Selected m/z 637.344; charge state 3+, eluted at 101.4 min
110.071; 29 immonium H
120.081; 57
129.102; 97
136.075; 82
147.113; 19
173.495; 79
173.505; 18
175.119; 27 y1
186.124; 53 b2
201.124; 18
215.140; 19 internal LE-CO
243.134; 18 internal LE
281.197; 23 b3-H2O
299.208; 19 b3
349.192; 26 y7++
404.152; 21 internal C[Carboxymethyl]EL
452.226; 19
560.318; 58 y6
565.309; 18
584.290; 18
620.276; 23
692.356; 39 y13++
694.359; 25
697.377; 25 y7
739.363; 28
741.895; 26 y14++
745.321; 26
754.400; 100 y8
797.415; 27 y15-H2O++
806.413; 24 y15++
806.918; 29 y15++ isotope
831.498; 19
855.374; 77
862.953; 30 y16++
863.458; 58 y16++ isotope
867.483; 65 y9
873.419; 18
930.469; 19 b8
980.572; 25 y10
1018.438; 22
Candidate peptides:
  GKLEVC[Carboxymethyl]ELLLGHGAAVSR: secure
Formula: C82H140N24O26S
Share of listed intensity explained: 53%
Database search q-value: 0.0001
From protein: Protein TANC1 (TANC1, Q9C0D5)
Residues: 1090-1107
Precursor neutral mass: 1909.010 Da
Order not fixed by the main ion series: G1-K2, C6-L8, G13-S17

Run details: The analysed material came from Homo sapiens. Experimental condition: material: immortalized podocytes, streptavidin pulldown; treatment: BioID bait Rac1; genotype: nucleotide-free mutant. The peptides result from digestion with trypsin. Spectra were acquired on Orbitrap Fusion.